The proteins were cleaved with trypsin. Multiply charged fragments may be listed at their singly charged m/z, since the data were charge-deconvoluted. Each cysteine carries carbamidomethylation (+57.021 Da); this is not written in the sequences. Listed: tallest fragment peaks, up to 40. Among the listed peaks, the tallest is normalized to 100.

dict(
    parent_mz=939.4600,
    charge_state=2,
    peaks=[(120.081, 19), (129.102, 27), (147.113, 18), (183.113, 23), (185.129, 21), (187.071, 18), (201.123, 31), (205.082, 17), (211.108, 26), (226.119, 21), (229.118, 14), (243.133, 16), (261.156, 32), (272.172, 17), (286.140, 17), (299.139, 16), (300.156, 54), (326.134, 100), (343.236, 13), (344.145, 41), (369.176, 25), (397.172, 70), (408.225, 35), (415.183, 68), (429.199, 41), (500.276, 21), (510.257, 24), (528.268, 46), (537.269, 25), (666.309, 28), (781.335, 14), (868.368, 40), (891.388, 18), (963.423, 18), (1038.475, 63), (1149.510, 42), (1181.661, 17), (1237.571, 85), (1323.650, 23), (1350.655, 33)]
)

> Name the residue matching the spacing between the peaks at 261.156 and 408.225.
Observed 147.069, residue mass 147.068, matched to phenylalanine (F).

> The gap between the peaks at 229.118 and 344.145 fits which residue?
They sit 115.027 apart, and that matches aspartate (D) (residue mass 115.027).

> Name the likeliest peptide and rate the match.
EVDALIAQGLSDEEFNK
Confidence: almost certain

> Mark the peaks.
ion	m/z
Imm-F	120.08
y1-H2O	129.10
y1	147.11
int. AL	185.13
int. DA	187.07
a2	201.12
b2-H2O	211.11
b2	229.12
y2	261.16
int. VDA	286.14
int. DAL	300.16
b3-H2O	326.13
b3	344.15
b4-H2O	397.17
y3	408.23
b4	415.18
b5-H2O	510.26
b5	528.27
y4	537.27
y5	666.31
y6	781.34
y7	868.37
y9	1038.48
y10-NH3	1149.51
y11	1237.57
b13-H2O	1323.65
y12	1350.66